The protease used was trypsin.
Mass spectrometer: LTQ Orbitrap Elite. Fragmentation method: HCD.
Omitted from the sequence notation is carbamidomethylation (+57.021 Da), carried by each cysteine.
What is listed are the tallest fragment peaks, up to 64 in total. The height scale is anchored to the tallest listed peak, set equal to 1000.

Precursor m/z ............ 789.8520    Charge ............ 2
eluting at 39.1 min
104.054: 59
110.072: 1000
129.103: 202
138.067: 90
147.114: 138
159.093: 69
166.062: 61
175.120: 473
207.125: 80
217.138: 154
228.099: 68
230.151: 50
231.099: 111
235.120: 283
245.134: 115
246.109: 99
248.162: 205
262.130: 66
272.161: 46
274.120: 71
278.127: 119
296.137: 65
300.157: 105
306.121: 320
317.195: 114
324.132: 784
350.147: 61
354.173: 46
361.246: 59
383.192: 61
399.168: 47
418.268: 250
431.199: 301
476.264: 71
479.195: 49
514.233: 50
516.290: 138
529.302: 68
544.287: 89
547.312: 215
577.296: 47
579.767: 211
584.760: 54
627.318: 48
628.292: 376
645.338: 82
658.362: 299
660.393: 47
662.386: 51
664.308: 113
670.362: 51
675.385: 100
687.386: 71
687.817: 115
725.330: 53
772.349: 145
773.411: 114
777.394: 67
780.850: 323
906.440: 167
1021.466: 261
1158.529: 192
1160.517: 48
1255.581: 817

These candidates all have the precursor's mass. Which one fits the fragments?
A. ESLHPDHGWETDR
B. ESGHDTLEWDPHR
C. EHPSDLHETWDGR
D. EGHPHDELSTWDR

Final answer: D, EGHPHDELSTWDR. Matched ions (b and y): 2 for A, 2 for B, 2 for C and 11 for D.

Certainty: 99%
What each peak is:
ion	m/z
imm(H)	110.072
imm(W)	159.093
y1	175.120
internal HP-28	207.125
internal HP	235.120
a3	296.137
b3-18	306.121
b3	324.132
internal PHD	350.147
internal PHDE	479.195
y9^2	579.767
y10^2	628.292
y5	664.308
y11-18^2	687.817
y12^2	725.330
y6	777.394
precursor-18^2	780.850
y7	906.440
y8	1021.466
y9	1158.529
y10	1255.581